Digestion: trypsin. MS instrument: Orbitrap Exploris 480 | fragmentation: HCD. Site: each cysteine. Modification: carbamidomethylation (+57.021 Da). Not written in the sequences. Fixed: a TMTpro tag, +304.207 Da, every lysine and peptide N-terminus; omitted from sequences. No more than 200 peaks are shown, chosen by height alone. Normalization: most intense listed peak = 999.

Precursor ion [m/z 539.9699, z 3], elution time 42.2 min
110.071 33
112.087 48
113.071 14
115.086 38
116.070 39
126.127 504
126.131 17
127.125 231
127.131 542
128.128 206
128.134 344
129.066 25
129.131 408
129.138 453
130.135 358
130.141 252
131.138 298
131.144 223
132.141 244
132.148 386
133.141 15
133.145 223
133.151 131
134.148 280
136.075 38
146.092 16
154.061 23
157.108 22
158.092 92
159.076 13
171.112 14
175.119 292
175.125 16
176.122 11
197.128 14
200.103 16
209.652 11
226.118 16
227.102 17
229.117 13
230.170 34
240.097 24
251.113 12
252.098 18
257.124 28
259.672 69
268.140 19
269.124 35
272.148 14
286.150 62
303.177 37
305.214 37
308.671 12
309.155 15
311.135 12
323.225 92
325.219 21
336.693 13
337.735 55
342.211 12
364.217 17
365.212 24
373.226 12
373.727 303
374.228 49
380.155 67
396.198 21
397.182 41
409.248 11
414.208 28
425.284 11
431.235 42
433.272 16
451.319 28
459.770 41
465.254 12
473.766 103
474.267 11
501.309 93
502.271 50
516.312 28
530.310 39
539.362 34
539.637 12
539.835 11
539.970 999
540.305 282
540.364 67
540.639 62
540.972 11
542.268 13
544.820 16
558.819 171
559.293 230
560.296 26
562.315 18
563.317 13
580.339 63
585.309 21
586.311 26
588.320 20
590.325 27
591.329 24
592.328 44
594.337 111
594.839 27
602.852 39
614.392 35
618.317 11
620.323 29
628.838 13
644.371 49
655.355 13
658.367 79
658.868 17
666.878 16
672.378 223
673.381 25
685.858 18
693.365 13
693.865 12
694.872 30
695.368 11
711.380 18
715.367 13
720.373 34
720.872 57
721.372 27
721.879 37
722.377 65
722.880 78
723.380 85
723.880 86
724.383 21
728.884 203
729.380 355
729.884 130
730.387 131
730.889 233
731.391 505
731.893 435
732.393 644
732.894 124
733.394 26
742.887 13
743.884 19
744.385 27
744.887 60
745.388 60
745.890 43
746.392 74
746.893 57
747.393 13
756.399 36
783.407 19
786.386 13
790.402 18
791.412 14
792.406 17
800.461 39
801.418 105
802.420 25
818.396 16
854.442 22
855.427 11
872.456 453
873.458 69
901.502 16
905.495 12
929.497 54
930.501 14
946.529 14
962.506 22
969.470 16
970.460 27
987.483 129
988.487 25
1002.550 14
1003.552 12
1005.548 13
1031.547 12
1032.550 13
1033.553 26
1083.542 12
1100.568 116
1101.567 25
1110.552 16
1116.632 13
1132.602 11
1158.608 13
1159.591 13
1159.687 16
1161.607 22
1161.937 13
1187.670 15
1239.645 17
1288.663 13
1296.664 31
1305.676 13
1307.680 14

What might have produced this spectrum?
{"GRLDAELGAQQR": 0.99}

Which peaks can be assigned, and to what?
  175.119 y1
  303.177 y2
  431.235 y3
  502.271 y4
  559.293 y5
  672.378 y6
  336.693 y6^2
  801.418 y7
  872.456 y8
  987.483 y9
  1100.568 y10
  628.838 y11^2
  259.672 b2^2
  373.727 b4^2
  409.248 b5^2
  946.529 b6
  473.766 b6^2
  530.310 b7^2
  1116.632 b8
  558.819 b8^2
  1187.670 b9
  594.337 b9^2
  658.367 b10^2
  157.108 y1-H2O
  158.092 y1-NH3
  286.150 y2-NH3
  414.208 y3-NH3
  542.268 y5-NH3
  655.355 y6-NH3
  783.407 y7-H2O
  854.442 y8-H2O
  855.427 y8-NH3
  969.470 y9-H2O
  970.460 y9-NH3
  1083.542 y10-NH3
  1239.645 y11-NH3
  620.323 y11-NH3^2
  501.309 b2-NH3
  614.392 b3-NH3
  365.212 b4-NH3^2
  800.461 b5-NH3
  929.497 b6-NH3
  465.254 b6-NH3^2
  539.970 precursor^3
  129.066 int. GA
  171.112 int. LG
  200.103 int. AQ
  229.117 int. LD
  257.124 int. QQ
  112.087 imm R-NH3
  305.214 tag ion
  126.127 tag reporter
  126.131 tag reporter
  127.125 tag reporter
  127.131 tag reporter
  128.128 tag reporter
  128.134 tag reporter
  129.131 tag reporter
  129.138 tag reporter
  130.135 tag reporter
  130.141 tag reporter
  131.138 tag reporter
  131.144 tag reporter
  132.141 tag reporter
  132.148 tag reporter
  133.141 tag reporter
  133.145 tag reporter
  133.151 tag reporter
  134.148 tag reporter
  176.122 y1 M+1
  374.228 b4^2 M+1
  474.267 b6^2 M+1
  540.305 precursor^3 M+1
  540.639 precursor^3 M+2
  540.972 precursor^3 M+3
  560.296 y5 M+1
  594.839 b9^2 M+1
  658.868 b10^2 M+1
  673.381 y6 M+1
  802.420 y7 M+1
  873.458 y8 M+1
  930.501 b6-NH3 M+1
  988.487 y9 M+1
  1101.567 y10 M+1